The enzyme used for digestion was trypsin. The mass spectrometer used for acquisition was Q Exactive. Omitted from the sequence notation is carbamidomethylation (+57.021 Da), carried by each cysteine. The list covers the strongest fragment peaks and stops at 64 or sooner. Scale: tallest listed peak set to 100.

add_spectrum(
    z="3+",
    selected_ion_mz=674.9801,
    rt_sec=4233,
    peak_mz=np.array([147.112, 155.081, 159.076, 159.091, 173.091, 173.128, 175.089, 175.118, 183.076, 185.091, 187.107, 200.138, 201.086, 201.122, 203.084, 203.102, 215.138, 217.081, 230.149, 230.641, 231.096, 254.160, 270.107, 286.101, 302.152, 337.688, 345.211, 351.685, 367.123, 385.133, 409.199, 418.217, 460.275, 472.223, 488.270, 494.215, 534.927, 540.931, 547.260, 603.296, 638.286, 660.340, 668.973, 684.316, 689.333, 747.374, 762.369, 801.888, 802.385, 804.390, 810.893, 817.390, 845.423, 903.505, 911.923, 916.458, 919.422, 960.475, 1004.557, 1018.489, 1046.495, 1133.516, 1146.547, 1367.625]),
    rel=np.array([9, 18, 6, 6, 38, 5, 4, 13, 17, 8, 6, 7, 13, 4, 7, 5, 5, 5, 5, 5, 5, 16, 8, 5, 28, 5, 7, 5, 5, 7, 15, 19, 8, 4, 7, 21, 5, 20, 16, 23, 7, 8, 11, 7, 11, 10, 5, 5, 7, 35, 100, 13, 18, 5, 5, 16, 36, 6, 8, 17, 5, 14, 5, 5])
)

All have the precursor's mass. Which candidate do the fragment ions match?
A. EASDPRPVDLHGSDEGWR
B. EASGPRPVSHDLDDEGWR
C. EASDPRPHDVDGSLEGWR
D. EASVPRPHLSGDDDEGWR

Choice C (EASDPRPHDVDGSLEGWR).

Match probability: 99%
Annotation:
159.076,internal AS
159.091,immonium W
173.091,a2
173.128,internal SL-CO
175.118,y1
183.076,b2-H2O
201.086,b2
201.122,internal SL
254.160,internal PR
270.107,b3-H2O
385.133,b4-H2O
418.217,y3
488.270,internal PRPH
494.215,b9-H2O++
547.260,y4
603.296,internal PRPHD
638.286,b6-H2O
660.340,y5
668.973,parent-H2O+++
684.316,y12++
747.374,y6
762.369,y13++
801.888,y14-H2O++
802.385,y14-NH3++
804.390,y7
810.893,y14++
911.923,y16++
919.422,y8
1018.489,y9
1133.516,y10
1367.625,y12